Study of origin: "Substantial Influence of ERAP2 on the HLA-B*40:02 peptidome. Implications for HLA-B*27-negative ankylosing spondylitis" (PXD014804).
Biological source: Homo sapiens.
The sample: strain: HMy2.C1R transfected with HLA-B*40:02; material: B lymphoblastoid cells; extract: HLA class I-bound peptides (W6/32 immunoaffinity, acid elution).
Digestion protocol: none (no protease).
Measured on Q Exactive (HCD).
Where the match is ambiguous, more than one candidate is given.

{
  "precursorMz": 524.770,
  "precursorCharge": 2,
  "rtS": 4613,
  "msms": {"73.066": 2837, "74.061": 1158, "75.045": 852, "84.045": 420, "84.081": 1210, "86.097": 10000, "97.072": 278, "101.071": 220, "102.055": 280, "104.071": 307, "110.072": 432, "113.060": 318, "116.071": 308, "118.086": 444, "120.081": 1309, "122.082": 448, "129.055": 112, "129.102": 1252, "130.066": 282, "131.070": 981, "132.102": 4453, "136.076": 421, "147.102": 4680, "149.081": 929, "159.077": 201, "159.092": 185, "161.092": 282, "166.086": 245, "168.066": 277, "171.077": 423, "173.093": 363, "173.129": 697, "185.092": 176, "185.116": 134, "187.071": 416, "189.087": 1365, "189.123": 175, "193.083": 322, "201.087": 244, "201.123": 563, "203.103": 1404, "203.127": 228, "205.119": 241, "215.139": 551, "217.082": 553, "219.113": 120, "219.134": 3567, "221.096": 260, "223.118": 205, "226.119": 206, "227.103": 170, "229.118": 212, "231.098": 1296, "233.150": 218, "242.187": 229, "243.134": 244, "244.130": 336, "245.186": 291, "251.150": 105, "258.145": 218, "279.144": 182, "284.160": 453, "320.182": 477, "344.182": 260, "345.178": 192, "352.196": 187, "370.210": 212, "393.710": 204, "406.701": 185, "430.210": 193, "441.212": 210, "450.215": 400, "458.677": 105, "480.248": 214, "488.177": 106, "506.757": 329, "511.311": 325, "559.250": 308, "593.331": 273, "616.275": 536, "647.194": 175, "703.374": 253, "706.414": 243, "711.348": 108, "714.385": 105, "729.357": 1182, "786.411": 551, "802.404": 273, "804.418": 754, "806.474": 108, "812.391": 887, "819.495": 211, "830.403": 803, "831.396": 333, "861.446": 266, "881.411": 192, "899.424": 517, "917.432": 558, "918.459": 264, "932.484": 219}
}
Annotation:
mz,ion
132.102,y1
219.134,y2
320.182,y3
244.130,b2
430.210,b3
559.250,b4
616.275,b5
729.357,b6
830.403,b7
917.432,b8
201.123,y2-H2O
226.119,b2-H2O
227.103,b2-NH3
711.348,b6-H2O
812.391,b7-H2O
406.701,b7-H2O(2+)
899.424,b8-H2O
450.215,b8-H2O(2+)
802.404,a7
159.077,int(EG-CO)
161.092,int(TS-CO)
171.077,int(TS-H2O)
187.071,int(EG)
189.087,int(TS)
215.139,int(LT)
488.177,int(DWEG)
74.061,imm T
84.045,imm E-H2O
84.081,imm K-NH3
86.097,imm L/I
102.055,imm E
159.092,imm W
Rank 1: KDWEGLTSL - high
Modifications: none | Monoisotopic mass: 1047.5237 Da | Intensity explained: 50% | Backbone bonds with an ion: 7 of 8 | Observed mass: 1047.525 Da | Order taken from the database: K1-D2